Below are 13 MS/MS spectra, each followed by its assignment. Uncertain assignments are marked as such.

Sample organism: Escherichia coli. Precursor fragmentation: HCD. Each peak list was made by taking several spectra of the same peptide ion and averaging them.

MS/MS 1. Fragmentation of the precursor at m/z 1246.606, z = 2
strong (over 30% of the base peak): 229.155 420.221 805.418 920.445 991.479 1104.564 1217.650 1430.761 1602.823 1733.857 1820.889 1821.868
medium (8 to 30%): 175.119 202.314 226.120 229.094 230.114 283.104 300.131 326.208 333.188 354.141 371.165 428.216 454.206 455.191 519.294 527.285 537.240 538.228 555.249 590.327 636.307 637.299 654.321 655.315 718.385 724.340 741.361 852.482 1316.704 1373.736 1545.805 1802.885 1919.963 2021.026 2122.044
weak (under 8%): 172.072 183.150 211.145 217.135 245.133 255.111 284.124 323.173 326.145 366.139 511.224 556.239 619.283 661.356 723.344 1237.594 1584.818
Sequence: NGGAATTVSMGN(deam)GGVLLADSGAAVSGTR [confident]
Theoretical neutral mass: 2491.1973 Da
Intensity explained: 77%
Labelled peaks: y20 = 1820.89, y18 = 1602.82, y11 = 991.48, y9 = 805.42, y13 = 1217.65, y16 = 1430.76, y12 = 1104.56, y4 = 420.22, y20 13C = 1821.87, y10 = 920.45, y19 = 1733.86, y21 = 1919.96, b8-H2O = 654.32, b7-H2O = 555.25, b4 = 300.13, y22 = 2021.03, y20-H2O = 1802.89, y15 = 1373.74, y17 = 1545.81, y8 = 718.39, y6 = 590.33, y3 = 333.19, b5-NH3 = 354.14, b3 = 229.09, y14 = 1316.70, y23 = 2122.04, y5 = 519.29, b6-NH3 = 455.19, b4-NH3 = 283.10, b6-H2O = 454.21, y1 = 175.12, b9-H2O = 741.36, b5 = 371.17, b8-NH3 = 655.32, b7-NH3 = 556.24, y18-H2O = 1584.82, y7 = 661.36, precursor-H2O^2 = 1237.59, b2 = 172.07

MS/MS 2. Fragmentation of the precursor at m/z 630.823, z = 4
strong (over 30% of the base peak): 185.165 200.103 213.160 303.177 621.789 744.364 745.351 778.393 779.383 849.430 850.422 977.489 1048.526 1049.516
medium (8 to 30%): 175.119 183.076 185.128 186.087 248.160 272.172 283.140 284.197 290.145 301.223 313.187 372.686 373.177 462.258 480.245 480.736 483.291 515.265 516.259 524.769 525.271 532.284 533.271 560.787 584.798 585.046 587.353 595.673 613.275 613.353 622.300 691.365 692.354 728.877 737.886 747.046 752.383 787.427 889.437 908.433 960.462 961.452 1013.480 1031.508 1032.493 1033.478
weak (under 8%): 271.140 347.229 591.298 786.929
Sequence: NAPPPTKPVETQTQSTVPDKNDR [likely]; else NAPPPTKPVETQTQSTVPN(deam)KNDR [unlikely]; else NAPPPTKPVETQTQSTVPNKN(deam)DR [unlikely]
Labelled peaks (best match): y15-H2O^2 = 850.42, y6 = 744.36, y1 = 175.12, y2 = 290.15, y6^2 = 372.69, y9 = 1031.51, b2 = 186.09, b3 = 283.14, y4 = 532.28

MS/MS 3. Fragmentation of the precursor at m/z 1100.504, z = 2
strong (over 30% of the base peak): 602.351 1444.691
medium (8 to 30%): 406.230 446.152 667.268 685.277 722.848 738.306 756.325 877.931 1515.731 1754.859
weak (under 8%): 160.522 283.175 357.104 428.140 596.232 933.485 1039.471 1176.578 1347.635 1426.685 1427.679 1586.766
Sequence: N(deam)SGDAPAAAPGNNETTEPVGTTK [probable]
Theoretical neutral mass: 2198.9927 Da
Intensity explained: 96%
Protein match: Intermembrane phospholipid transport system binding protein MlaD (mlaD, P64604)
Protein positions: 161-183
Labelled peaks: y14 = 1444.69, y6 = 602.35, y15 = 1515.73, b8 = 685.28, b5 = 446.15, b9 = 756.33, y18 = 1754.86, b9-H2O = 738.31, y18^2 = 877.93, b8-H2O = 667.27, y14^2 = 722.85, y4 = 406.23, y14-NH3 = 1427.68, y16 = 1586.77, y14-H2O = 1426.69, y9 = 933.49, b5-H2O = 428.14, b7-H2O = 596.23, y13 = 1347.64, y11 = 1176.58, b4-H2O = 357.10

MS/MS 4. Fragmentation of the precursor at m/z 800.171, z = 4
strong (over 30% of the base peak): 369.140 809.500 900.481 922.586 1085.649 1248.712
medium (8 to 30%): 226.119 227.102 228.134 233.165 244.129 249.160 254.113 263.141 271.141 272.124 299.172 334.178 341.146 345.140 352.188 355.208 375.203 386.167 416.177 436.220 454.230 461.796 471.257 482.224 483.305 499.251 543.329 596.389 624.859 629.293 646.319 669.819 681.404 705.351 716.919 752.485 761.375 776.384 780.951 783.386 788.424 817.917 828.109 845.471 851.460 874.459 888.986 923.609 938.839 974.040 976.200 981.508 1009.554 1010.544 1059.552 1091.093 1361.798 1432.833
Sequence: N(deam)GVNLFAGDKYAGLSEQALYYIGGVIKHAK [possible]; else NGVN(deam)LFAGDKYAGLSEQALYYIGGVIKHAK [possible]
The fragments leave the site open.
Protein match: Glutamine synthetase (glnA, P0A9C5)
Protein positions: 278-307
Labelled peaks (best match): y8 = 809.50, y10 = 1085.65, y11 = 1248.71, y9 = 922.59, y25^3 = 900.48, b4-NH3 = 369.14, y3 = 355.21, b5 = 499.25, y16^2 = 888.99, b3 = 272.12, a3 = 244.13, b5-NH3 = 482.22, y18^2 = 974.04, b4 = 386.17, y7 = 752.49, internal NL = 228.13, internal GVN = 271.14, y19^2 = 1009.55, y12 = 1361.80, y4 = 483.31, y11^2 = 624.86, y5 = 596.39, y20^2 = 1091.09, y24^3 = 851.46, internal NLF = 375.20, y10^2 = 543.33, y12^2 = 681.40, internal SEQA = 416.18, internal YIG = 334.18, y15^2 = 845.47, internal SEQ = 345.14, y13^2 = 716.92, a5 = 471.26, y13 = 1432.83, b6 = 646.32, b6-NH3 = 629.29, b3-H2O = 254.11, y14^2 = 780.95, y9^2 = 461.80

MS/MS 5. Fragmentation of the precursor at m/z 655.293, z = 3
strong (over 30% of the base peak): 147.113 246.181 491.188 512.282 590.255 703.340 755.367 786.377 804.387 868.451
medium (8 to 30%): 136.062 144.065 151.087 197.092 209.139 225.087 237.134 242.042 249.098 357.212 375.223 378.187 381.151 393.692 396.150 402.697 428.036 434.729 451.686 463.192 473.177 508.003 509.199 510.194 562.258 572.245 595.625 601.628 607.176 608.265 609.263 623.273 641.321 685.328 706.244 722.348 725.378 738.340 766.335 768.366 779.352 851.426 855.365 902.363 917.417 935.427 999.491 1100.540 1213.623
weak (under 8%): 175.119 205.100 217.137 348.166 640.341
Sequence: M(ox)S(ph)AEHVLTMLNEHEVK [confident]
Theoretical neutral mass: 1962.8581 Da
Intensity explained: 39%
Protein match: Glutamine synthetase (glnA, P0A9C5)
Protein positions: 1-16
Labelled peaks: y6 = 755.37, y7 = 868.45, y4 = 512.28, y1 = 147.11, y2 = 246.18, y9 = 1100.54, internal NEHE = 510.19, y8 = 999.49, y5 = 641.32, y10 = 1213.62, y3-H2O = 357.21, y7^2 = 434.73, y6-NH3 = 738.34, y3 = 375.22, y12^2 = 725.38, y6^2 = 378.19, internal NEH = 381.15, internal EHE = 396.15, y7-NH3 = 851.43

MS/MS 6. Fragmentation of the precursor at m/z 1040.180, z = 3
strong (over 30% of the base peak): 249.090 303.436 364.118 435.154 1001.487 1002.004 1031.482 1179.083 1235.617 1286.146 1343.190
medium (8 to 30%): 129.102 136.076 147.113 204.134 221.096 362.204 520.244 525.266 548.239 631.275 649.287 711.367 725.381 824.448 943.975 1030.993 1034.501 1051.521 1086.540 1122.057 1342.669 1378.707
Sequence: M(ox)TDALTLNAAVN(deam)NLLNKDYSDVSLYSAGK [likely]; else M(ox)TDALTLNAAVNN(deam)LLNKDYSDVSLYSAGK [unlikely]; else M(ox)TDALTLNAAVNNLLN(deam)KDYSDVSLYSAGK [unlikely]
The fragments leave the site open.
Labelled peaks (best match): y24^2 = 1286.15, y18^2 13C = 1002.00, b4 = 435.15, b2 = 249.09, y22^2 = 1179.08, y18^2 = 1001.49, y23^2 = 1235.62, b3 = 364.12, y20^2 = 1086.54, y17^2 = 943.98, y4 = 362.20, y21^2 = 1122.06, b6-H2O = 631.28, b5 = 548.24, y7 = 725.38, y8 = 824.45, precursor-NH3^3 = 1034.50, a5 = 520.24, y5 = 525.27, y1-H2O = 129.10, Imm-Y = 136.08, y1 = 147.11, a2 = 221.10, y2 = 204.13, b6 = 649.29

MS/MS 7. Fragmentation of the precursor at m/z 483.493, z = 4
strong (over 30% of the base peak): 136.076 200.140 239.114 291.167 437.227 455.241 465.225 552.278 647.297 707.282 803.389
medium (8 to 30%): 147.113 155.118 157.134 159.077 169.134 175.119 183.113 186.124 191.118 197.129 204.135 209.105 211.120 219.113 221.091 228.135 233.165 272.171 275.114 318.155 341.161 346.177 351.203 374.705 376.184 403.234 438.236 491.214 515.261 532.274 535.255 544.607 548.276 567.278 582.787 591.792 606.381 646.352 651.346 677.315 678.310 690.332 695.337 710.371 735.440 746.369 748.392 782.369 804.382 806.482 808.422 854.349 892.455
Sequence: N(deam)LAHGGHLTHGSPVNFSGK [confident]
Theoretical neutral mass: 1929.9446 Da
Intensity explained: 16%
Protein match: Serine hydroxymethyltransferase (glyA, P0A825)
Protein positions: 120-138
Labelled peaks: y5 = 552.28, y3 = 291.17, y2 = 204.14, y4 = 438.24, y1 = 147.11, y7^2 = 374.71, y9 = 892.46, y6 = 651.35, y2-H2O = 186.12, y5-NH3 = 535.26, b4^2 = 219.11, y16^3 = 544.61, y10^2 = 515.26

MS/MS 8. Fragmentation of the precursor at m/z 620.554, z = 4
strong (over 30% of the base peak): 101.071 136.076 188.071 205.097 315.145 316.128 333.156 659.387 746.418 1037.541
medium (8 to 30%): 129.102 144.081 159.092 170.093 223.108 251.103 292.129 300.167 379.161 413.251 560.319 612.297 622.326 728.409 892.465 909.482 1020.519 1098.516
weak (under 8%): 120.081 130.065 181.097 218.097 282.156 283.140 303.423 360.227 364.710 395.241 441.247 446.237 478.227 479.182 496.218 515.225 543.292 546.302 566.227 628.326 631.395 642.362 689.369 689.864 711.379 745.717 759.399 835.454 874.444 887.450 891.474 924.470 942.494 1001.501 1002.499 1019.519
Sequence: NMSTYVDYKINLLDDN(deam)RFTR [unlikely]; else NMSTYVDYKIN(deam)LLDDNRFTR [unlikely]
The fragments leave the site open.
Labelled peaks (best match): Imm-Y = 136.08, y8 = 1037.54, y14^2 = 892.47, a2 = 218.10, Imm-F = 120.08, y15^3 = 628.33, y11^2 13C = 689.86, y8-H2O = 1019.52, y11^2 = 689.37

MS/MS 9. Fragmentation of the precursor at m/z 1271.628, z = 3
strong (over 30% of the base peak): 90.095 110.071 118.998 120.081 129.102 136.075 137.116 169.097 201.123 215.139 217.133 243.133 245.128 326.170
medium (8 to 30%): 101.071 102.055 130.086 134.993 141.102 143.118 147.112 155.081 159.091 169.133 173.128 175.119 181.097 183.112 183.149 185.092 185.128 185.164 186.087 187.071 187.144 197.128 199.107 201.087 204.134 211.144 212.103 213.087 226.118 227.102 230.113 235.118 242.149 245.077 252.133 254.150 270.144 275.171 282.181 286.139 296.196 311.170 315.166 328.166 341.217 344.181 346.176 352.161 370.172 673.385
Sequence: PFTSPLCEFDN(deam)VLLTPHIGGSTQEAQENIGLEVAGK [possible]; else PFTSPLCEFDNVLLTPHIGGSTQEAQEN(deam)IGLEVAGK [unlikely]
The fragments leave the site open.
Labelled peaks (best match): Imm-F = 120.08, y1-H2O = 129.10, a2 = 217.13, b2 = 245.13, Imm-H = 110.07, Imm-Q = 101.07, y7 = 673.39, y3 = 275.17, internal IGGS = 315.17, y1 = 147.11, b3 = 346.18, y2 = 204.13, Imm-E = 102.06, b3-H2O = 328.17, y1-NH3 = 130.09, internal TSP = 286.14

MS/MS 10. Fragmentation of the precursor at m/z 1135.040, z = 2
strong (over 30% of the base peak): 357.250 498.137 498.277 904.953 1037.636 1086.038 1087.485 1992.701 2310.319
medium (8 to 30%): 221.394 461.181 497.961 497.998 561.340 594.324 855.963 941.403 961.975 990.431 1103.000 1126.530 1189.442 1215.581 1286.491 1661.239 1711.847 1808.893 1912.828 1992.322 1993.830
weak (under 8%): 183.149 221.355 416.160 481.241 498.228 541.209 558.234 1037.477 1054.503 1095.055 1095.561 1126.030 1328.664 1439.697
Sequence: MTNNPPSAQIKPGEY(ph)GFPLK [probable]
Theoretical neutral mass: 2268.0650 Da
Intensity explained: 49%
Protein match: Aldehyde dehydrogenase B (aldB, P37685)
Protein positions: 1-20
Labelled peaks: y9 = 1087.49, y16^2 = 904.95, y3 = 357.25, y15 = 1711.85, precursor-NH3^2 = 1126.53, b4 = 461.18, y10 = 1215.58, y16 = 1808.89, b17 = 1912.83, y17^2 = 961.98, y5 = 561.34, internal PPSAQI = 594.32, y8 = 990.43, precursor-H2O^2 = 1126.03, b10 = 1054.50, internal PPSAQ = 481.24, b5-NH3 = 541.21, y11 = 1328.66, b5 = 558.23, b10-NH3 = 1037.48, y12-NH3 = 1439.70

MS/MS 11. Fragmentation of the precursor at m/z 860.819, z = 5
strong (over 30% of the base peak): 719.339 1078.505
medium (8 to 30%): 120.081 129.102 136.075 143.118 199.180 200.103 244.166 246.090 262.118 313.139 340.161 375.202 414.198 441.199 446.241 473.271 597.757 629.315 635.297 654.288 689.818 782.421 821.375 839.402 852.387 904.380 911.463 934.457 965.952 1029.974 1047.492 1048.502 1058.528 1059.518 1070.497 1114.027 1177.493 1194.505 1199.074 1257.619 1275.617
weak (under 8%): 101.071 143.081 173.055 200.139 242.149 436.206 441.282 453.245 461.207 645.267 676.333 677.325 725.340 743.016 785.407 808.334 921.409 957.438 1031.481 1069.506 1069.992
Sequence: MNLNGDYISDALAAQVGGIGIAPGANIGDEC(cam)ALFEATHGTAPK [probable]
Theoretical neutral mass: 4299.0576 Da
Intensity explained: 64%
Protein match: Isocitrate dehydrogenase [NADP] (icd, P08200)
Protein positions: 302-344
Labelled peaks: y21^2 = 1078.51, y21^3 = 719.34, y22^2 = 1114.03, y16^2 = 852.39, y38^3 = 1257.62, b11 = 1194.51, Imm-F = 120.08, y10 = 1058.53, internal PGAN = 340.16, y2 = 244.17, internal AQ = 200.10, y8 = 782.42, b2 = 246.09, y9 = 911.46, b8-NH3 = 904.38, Imm-Y = 136.08, y21-NH3^2 13C = 1070.50, y10 13C = 1059.52, y20^2 = 1029.97, b11-NH3 = 1177.49, y24^2 = 1199.07, y26-NH3^2 = 1275.62, y1-H2O = 129.10, y18^2 = 965.95, y5 = 473.27, y21-H2O^2 = 1069.51, b8 = 921.41, y22^3 = 743.02, internal GIA = 242.15, b6 = 645.27, internal PGANI = 453.25, y18-NH3^2 = 957.44, b7 = 808.33, internal AA = 143.08, internal GD = 173.06, Imm-Q = 101.07, y21-NH3^2 = 1069.99

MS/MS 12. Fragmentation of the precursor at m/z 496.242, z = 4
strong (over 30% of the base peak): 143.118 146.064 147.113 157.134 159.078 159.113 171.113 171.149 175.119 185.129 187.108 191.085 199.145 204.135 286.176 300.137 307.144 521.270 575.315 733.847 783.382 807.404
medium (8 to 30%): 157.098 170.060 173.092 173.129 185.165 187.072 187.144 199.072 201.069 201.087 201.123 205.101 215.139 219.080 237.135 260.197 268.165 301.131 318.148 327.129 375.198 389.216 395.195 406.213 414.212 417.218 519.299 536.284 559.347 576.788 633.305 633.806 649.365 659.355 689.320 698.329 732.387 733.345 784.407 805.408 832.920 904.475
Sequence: MSVVVAEN(deam)TEHHQLVC(cam)K [confident]
Theoretical neutral mass: 1980.9397 Da
Intensity explained: 32%
Protein match: Magnesium-transporting ATPase, P-type 1 (mgtA, P0ABB8)
Protein positions: 452-468
Labelled peaks: y2 = 307.14, y12^2 = 733.85, y1 = 147.11, internal SVV = 286.18, y13^2 = 783.38, b3-H2O = 300.14, a2 = 191.09, b3 = 318.15, y6 = 784.41, y10^2 = 633.81, b4 = 417.22, b2 = 219.08, y3 = 406.21, b2-H2O = 201.07, y11-H2O^2 = 689.32, internal SVV-H2O = 268.17, y14^2 = 832.92, y11^2 = 698.33, y4 = 519.30

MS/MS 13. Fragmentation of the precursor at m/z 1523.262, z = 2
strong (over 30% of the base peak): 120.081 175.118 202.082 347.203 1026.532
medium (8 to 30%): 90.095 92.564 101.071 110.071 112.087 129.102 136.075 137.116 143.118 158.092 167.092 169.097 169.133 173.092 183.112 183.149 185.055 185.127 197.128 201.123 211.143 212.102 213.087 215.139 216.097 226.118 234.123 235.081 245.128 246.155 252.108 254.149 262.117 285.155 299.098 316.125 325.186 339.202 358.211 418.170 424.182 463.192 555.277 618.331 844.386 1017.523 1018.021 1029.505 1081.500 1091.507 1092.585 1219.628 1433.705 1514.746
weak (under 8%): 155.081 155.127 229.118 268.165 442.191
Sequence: NSNFFGLVDGLNFAVQYLGKNERDTAR [probable]
Theoretical neutral mass: 3044.5104 Da
Intensity explained: 56%
Protein match: Outer membrane porin F (ompF, P02931)
Protein positions: 163-189
Labelled peaks: y18^2 = 1026.53, y3 = 347.20, y1 = 175.12, Imm-F = 120.08, b2 = 202.08, Imm-Y = 136.08, y18-NH3^2 = 1018.02, b3 = 316.13, b4 = 463.19, y9-NH3 = 1029.51, b2-NH3 = 185.06, internal NF = 262.12, precursor-NH3^2 = 1514.75, internal NF-CO = 234.12, Imm-Q = 101.07, y1-NH3 = 158.09, internal GLN = 285.16, y5 = 618.33, Imm-R-NH3 = 112.09, internal TA = 173.09, y18-H2O^2 = 1017.52, y2 = 246.16, y7-NH3 = 844.39, b3-NH3 = 299.10, y12-NH3 = 1433.71, internal TA-H2O = 155.08